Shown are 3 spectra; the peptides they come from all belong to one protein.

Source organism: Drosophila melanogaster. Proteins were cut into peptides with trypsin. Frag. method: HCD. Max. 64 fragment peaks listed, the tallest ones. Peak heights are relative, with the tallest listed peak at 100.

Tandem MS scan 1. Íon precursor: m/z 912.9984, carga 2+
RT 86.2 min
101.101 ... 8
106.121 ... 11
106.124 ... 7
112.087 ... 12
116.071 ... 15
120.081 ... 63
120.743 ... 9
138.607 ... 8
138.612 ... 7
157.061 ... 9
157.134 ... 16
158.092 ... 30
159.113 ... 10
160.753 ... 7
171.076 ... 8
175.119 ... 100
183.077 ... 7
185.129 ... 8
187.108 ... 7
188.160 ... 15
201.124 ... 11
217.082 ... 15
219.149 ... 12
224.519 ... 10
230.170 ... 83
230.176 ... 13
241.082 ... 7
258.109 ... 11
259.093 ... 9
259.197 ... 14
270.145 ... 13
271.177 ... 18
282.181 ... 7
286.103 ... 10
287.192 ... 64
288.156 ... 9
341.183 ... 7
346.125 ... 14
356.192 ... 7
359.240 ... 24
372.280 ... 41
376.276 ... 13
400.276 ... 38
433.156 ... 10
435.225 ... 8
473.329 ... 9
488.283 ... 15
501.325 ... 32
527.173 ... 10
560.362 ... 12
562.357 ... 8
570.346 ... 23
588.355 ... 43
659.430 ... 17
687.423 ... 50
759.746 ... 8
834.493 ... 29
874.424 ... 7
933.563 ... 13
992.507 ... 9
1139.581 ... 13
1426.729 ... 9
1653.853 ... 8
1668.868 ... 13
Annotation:
* 175.119 = y1+
* 230.170 = intact tag
* 287.192 = b1+
* 120.081 = imm F
* 687.423 = b5+
* 588.355 = b4+
* 372.280 = a2+
* 400.276 = b2+
* 501.325 = b3+
* 158.092 = y1-NH3+
* 834.493 = b6+
* 359.240 = y3+
* 570.346 = b4-H2O+
* 271.177 = y2-NH3+
* 659.430 = a5+
* 157.134 = internal-AL-CO
* 217.082 = internal-SE
* 488.283 = y4+
* 259.197 = a1+
* 346.125 = internal-SEE
* 933.563 = b7+
* 270.145 = internal-TSV-H2O
* 560.362 = a4+
* 112.087 = imm R-NH3
* 201.124 = internal-VT
* 159.113 = internal-SV-CO
* 433.156 = internal-SSEE
* 288.156 = internal-TSV
* 259.093 = internal-EE
* 473.329 = a3+
* 435.225 = internal-TSVF
* 185.129 = internal-AL
* 187.108 = internal-SV
* 874.424 = y8-H2O+
* 241.082 = internal-EE-H2O
Potential peptides:
* (+229.16)-GLTSVFVTSSEEALR | confident, 99%

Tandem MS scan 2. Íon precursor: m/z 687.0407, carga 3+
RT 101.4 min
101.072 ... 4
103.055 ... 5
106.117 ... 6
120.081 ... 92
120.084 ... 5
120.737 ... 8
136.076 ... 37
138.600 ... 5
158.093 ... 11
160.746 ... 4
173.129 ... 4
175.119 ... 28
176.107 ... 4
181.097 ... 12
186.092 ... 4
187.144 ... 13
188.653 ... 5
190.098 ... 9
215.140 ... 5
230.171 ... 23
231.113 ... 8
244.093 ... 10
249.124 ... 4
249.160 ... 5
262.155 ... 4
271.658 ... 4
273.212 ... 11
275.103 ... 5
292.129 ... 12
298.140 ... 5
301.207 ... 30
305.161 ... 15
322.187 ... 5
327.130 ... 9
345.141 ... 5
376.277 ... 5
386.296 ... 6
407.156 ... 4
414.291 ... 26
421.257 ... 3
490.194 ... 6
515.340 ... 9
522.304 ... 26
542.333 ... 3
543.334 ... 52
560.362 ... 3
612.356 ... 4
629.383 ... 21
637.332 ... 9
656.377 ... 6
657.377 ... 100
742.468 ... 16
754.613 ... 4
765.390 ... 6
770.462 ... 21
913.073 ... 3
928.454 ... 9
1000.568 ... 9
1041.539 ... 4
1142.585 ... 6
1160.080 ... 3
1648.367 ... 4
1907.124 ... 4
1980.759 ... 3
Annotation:
* 657.377 = b4+
* 120.081 = imm F
* 543.334 = b3+
* 136.076 = imm Y
* 301.207 = b1+
* 175.119 = y1+
* 522.304 = y4+
* 414.291 = b2+
* 230.171 = intact tag
* 629.383 = a4+
* 770.462 = b5+
* 742.468 = a5+
* 305.161 = y2-NH3+
* 187.144 = internal-TI-CO
* 292.129 = internal-YQ
* 273.212 = a1+
* 158.093 = y1-NH3+
* 244.093 = internal-EN
* 327.130 = internal-QDT-H2O
* 928.454 = y7+
* 1000.568 = b7-H2O+
* 637.332 = y5+
* 515.340 = a3+
* 231.113 = internal-FT-H2O
* 1142.585 = y9+
* 765.390 = y6+
* 386.296 = a2+
* 322.187 = y2+
* 345.141 = internal-QDT
* 215.140 = internal-TI
* 407.156 = internal-YQD
* 1041.539 = y8+
* 101.072 = imm Q
* 249.124 = internal-FT
* 421.257 = y3+
Potential peptides:
* (+229.16)-ALENIFTIYQDTVFR | confident, 99%

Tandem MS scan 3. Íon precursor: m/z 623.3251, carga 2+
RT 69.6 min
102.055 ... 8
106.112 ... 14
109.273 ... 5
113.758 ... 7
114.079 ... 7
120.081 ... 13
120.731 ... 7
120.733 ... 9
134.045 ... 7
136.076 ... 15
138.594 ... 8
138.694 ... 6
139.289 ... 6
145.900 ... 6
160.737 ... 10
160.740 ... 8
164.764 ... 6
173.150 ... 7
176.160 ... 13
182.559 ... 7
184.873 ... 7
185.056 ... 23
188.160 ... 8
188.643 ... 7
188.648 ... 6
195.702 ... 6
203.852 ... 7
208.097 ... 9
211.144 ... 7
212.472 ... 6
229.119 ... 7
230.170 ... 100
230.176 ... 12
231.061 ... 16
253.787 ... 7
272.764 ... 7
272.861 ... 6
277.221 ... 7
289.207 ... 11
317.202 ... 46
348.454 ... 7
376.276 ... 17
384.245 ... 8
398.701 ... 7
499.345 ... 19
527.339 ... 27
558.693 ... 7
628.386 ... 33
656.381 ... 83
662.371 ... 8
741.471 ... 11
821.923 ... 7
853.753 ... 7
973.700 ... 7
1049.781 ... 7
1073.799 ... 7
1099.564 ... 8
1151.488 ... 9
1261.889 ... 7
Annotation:
* 230.170 = intact tag
* 656.381 = b4+
* 317.202 = b1+
* 628.386 = a4+
* 527.339 = b3+
* 499.345 = a3+
* 231.061 = y2-H2O+
* 289.207 = a1+
* 102.055 = imm E
* 134.045 = y1+
Potential peptides:
* (+229.16)-SPIEILDDD | probable, 90%

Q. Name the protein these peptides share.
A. Kinesin-like protein subito (sub, Q9V877).

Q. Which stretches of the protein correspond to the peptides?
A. ALENIFTIYQDTVFR (192-206), GLTSVFVTSSEEALR (317-331), SPIEILDDD (620-628).

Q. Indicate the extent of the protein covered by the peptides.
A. 6% of the sequence (39 out of 628 residues).